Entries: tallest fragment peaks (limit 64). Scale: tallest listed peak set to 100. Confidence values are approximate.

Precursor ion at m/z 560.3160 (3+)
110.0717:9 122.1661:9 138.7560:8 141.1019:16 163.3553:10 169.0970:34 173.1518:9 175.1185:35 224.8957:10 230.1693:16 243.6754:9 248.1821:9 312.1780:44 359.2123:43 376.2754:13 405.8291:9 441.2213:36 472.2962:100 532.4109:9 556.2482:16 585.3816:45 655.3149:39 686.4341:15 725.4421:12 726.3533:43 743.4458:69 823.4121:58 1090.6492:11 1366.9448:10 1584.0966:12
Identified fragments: 175.1185 y1, 312.1780 y2, 441.2213 y3, 556.2482 y4, 655.3149 y5, 726.3533 y6, 823.4121 y7, 359.2123 b1, 472.2962 b2, 585.3816 b3, 686.4341 b4, 743.4458 b5, 725.4421 b5-H2O, 141.1019 int. PA-CO, 169.0970 int. PA, 110.0717 Imm-H, 230.1693 cleaved tag
Suggested sequence: (tmt)-EIITGLPAVDEHR [99%]
Mods: a TMT 6/10/11-plex tag on the N-terminus; Calculated mass: 1677.9253 Da; Mass error: +0.5 ppm; Bonds covered: 12 of 12; Taxon: Homo sapiens; Precursor neutral mass: 1677.926 Da; Specificity: one end was not made by the enzyme; Order not shown by the fragments: none

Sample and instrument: The material is from Homo sapiens. Experimental condition: material: lysate mix of HEK293, K-562, HepG2 cells and placenta; method: kinobeads pull-down, TMT labelled. Proteins were digested with trypsin.